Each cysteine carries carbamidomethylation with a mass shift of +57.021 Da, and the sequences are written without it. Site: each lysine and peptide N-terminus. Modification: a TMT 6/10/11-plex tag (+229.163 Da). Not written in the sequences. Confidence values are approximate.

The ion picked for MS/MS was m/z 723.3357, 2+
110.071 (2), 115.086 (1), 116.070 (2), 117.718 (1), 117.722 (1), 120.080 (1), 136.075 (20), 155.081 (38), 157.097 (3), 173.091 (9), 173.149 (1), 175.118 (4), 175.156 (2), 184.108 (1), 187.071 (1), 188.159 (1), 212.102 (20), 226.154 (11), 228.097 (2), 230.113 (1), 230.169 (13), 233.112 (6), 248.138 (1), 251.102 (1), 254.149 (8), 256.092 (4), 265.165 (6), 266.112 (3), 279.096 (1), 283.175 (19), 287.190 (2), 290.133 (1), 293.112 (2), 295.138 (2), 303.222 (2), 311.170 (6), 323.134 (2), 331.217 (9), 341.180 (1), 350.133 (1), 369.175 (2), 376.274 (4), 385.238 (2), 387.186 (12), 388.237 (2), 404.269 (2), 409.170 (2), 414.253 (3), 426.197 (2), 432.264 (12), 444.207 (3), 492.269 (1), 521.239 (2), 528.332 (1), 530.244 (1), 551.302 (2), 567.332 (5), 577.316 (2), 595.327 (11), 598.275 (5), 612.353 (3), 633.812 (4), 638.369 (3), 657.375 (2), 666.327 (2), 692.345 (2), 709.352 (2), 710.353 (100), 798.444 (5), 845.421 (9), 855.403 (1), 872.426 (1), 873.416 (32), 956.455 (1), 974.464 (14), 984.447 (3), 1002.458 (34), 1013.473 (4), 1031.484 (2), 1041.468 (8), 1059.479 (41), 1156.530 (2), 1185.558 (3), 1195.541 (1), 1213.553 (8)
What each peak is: 233.11: y2 +VD, 290.13: y3 +G, 387.19: y4 +P, 444.21: y5 +G, 331.22: b1 +T, 432.26: b2 +T, 595.33: b3 +Y, 710.35: b4 +D, 873.42: b5 +Y, 1002.46: b6 +E, 1059.48: b7 +G, 1156.53: b8 +P, 1213.55: b9 +G, 369.18: y4-H2O, 426.20: y5-H2O, 414.25: b2-H2O, 577.32: b3-H2O, 692.35: b4-H2O, 855.40: b5-H2O, 984.45: b6-H2O, 1041.47: b7-H2O, 1195.54: b9-H2O, 303.22: a1, 404.27: a2, 567.33: a3, 845.42: a5, 974.46: a6, 1031.48: a7, 1185.56: a9, 155.08: int. GP, 157.10: int. GV, 187.07: int. EG, 212.10: int. GPG, 251.10: int. YD-CO, 254.15: int. PGV, 279.10: int. YD, 293.11: int. YE, 311.17: int. GPGV, 350.13: int. YEG, 136.08: Imm-Y, 230.17: tag ion
Leading candidate: TTYDYEGPGVD
Conf.: 0.99
Chemical formula: C61[13C]4H93N12[15N]O24
Calculated monoisotopic mass: 1444.6561 Da
Mass error: +0.5 ppm
Bonds covered: 9 of 10
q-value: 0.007
Measured neutral mass: 1444.657 Da
Peptide ends: one end was not made by the enzyme
Residues whose order the peaks leave open: V10-D11

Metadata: The sample is from Chlamydomonas reinhardtii. The proteins had been digested by trypsin. Fragmentation | HCD.